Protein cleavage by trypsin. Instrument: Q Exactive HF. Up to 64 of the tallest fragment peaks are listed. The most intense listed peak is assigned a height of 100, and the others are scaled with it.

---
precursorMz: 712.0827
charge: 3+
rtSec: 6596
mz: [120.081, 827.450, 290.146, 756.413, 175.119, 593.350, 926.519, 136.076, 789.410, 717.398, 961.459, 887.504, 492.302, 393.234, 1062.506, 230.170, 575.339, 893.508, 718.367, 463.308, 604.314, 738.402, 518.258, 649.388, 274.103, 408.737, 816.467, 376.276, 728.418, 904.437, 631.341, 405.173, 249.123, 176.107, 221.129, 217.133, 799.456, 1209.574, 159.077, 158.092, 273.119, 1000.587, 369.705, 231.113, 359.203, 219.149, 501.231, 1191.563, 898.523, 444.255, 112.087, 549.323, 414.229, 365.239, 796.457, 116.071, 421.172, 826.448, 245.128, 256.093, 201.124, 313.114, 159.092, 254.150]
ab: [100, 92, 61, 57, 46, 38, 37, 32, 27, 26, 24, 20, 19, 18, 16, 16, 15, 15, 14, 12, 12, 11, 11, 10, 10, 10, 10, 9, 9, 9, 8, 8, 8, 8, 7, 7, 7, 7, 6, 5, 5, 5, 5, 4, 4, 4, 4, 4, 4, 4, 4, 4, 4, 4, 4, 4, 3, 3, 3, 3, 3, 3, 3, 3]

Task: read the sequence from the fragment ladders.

Precursor m/z 712.0827 at 3+ works out to 2133.226 Da neutral mass.

From the C-terminus, the y series, with water plus one proton (19.018) as its origin:
y1 376.276: +357.258 = K(+229.16)
y2 463.308: +87.032 = S
y3 649.388: +186.080 = W
y4 796.457: +147.069 = F
y5 893.508: +97.051 = P
What remains between the final y ion and the whole peptide (MH+)? 1240.73 = a stretch of undetermined residues

The b series is read from the N-terminus and starts from a proton (1.007):
b? 604.314: +603.307 = a stretch of undetermined residues
b? 717.398: +113.084 = L/I
b? 816.467: +99.069 = V
b? 887.504: +71.037 = A
b? 1000.587: +113.083 = L/I

The complement of y 893.508 lies 241.15 from b 1000.587: tentatively L/I + Q, order unknown

Together the steps give <gap 603.307>LVAL<gap 241.15>PFWSK[TMT6plex], with each open stretch written as its mass. I and L are not distinguished.

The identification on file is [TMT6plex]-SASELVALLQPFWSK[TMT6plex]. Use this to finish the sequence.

Gap 603.307 -> [TMT6plex]-SASE (603.307)
Gap 241.15 -> LQ (241.143)
Peptide mass: 2133.224 Da (calculated).

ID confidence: 99%
Annotation: y1 (376.276), y2 (463.308), y3 (649.388), y4 (796.457), y5 (893.508), b4 (604.314), b5 (717.398), b6 (816.467), b7 (887.504), b8 (1000.587), imm. F (120.081), imm. W (159.092), whole tag (230.170)
Likely co-fragmented peptide: [TMT6plex]-YVTYAVFTGDASILDDR/3 at m/z 712.37, with y1 (175.119), y2 (290.146), y3 (405.173), b2 (492.302), y4 (518.258), b3 (593.350), y5 (631.341), b4 (756.413), y7 (789.410), b5 (827.450), y8 (904.437), b6 (926.519), y9 (961.459), y10 (1062.506), y11 (1209.574)